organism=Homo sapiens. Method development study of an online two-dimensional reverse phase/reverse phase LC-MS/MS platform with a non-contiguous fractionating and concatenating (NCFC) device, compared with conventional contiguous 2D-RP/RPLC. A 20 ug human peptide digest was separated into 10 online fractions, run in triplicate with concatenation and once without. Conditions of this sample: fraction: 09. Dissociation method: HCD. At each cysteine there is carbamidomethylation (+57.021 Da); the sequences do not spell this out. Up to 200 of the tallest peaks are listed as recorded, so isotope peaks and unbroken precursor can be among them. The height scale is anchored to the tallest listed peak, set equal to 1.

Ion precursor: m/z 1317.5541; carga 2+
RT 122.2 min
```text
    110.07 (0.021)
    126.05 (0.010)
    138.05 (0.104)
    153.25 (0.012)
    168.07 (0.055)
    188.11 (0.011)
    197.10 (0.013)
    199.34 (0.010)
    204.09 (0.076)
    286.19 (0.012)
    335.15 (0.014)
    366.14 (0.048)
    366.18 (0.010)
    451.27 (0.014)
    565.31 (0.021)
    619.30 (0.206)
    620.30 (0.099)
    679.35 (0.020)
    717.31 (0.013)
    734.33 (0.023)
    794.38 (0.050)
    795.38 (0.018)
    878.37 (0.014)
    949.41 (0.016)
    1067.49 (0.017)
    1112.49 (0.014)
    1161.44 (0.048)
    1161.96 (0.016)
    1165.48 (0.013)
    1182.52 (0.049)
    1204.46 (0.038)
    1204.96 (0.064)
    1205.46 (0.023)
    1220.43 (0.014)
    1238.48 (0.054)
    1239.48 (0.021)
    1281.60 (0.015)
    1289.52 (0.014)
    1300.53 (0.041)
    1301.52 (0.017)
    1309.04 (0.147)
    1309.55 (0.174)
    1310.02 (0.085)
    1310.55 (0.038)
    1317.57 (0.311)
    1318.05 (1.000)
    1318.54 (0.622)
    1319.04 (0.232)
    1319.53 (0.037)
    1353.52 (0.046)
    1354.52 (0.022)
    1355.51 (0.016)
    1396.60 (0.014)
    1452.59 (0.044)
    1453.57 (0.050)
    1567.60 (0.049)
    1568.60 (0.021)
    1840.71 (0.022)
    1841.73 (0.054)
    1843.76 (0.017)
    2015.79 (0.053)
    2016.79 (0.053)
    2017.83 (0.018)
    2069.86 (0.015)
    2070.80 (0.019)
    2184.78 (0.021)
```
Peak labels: 335.15 y2 +CR | 619.30 y5 +GNL | 734.33 y6 +N(deam) | 878.37 y8 +SG | 949.41 y9 +A | 1238.48 y11 +EC | 1353.52 y12 +D | 1452.59 y13 +V | 1567.60 y14 +D | 1840.71 y16 +CI | 1204.46 y21²⁺ | 451.27 b4 | 565.31 b5 +N | 679.35 b6 +N | 794.38 b7 +D | 1067.49 b9 +CI | 1182.52 b10 +D | 1281.60 b11 +V | 1396.60 b12 +D | 1843.76 b16 | 2015.79 b18 +GN(deam) | 717.31 y6-NH3 | 1165.48 b10-NH3 | 1309.04 prec-NH3²⁺ | 110.07 imm. H | 620.30 y5+i | 795.38 b7+i | 1204.96 y21²⁺+i | 1205.46 y21²⁺+2i | 1239.48 y11+i | 1309.55 prec-NH3²⁺+i | 1354.52 y12+i | 1568.60 y14+i | 2016.79 b18+i
Peptide call: ILSHNNDCIDVDECASGN(deam)GNLCR [0.99]
PTMs: deamidation on N18 | Molecular formula: C102H164N34O42S3 | Calculated monoisotopic mass: 2633.0904 Da | Error: +1.2 ppm | Matched intensity: 33% | Backbone bonds with an ion: 15 of 22 | Protein: Fibrillin-1 (FBN1, P35555) | Position in protein: 1921-1943 | Species: Homo sapiens | Precursor neutral mass: 2633.094 Da | Residues the ladder does not order: S3-H4, C8-I9, E13-C14, G19-L21, C22-R23